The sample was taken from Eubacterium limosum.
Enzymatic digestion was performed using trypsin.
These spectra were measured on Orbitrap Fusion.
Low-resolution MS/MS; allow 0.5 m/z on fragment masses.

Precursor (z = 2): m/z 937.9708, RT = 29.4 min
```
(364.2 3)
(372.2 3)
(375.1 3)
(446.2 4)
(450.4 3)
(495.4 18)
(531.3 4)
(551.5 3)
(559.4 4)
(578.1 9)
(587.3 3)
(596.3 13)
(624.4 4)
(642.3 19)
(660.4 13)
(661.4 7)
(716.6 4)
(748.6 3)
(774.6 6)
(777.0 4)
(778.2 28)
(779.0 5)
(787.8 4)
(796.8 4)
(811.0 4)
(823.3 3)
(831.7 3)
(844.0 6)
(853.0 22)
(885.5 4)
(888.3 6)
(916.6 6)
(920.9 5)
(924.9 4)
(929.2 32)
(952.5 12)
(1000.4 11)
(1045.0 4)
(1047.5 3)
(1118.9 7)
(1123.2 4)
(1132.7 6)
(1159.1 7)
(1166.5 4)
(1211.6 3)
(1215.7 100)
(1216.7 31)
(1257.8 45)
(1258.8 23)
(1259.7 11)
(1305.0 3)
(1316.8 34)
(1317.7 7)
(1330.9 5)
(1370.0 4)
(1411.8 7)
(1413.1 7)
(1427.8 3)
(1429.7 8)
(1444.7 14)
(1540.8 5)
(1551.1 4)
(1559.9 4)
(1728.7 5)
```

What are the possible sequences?
- GILM[+15.9949]GATPANADAMVEVAK, secure, 99%

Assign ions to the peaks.
y4 = 446.2, a6 = 531.3, b6 = 559.4, b7-H2O = 642.3, b7 = 660.4, b7 iso1 = 661.4, y17^2 = 853.0, y9-NH3 = 916.6, prec-H2O^2 = 929.2, y10 = 1047.5, y12 = 1215.7, y12 iso1 = 1216.7, y13 = 1316.8, y13 iso1 = 1317.7, b15-H2O = 1411.8, y15-NH3 = 1427.8, b15 = 1429.7, y15 = 1444.7, b16-H2O = 1540.8, b18 = 1728.7

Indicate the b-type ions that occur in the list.
b6, b7, b15 and b18.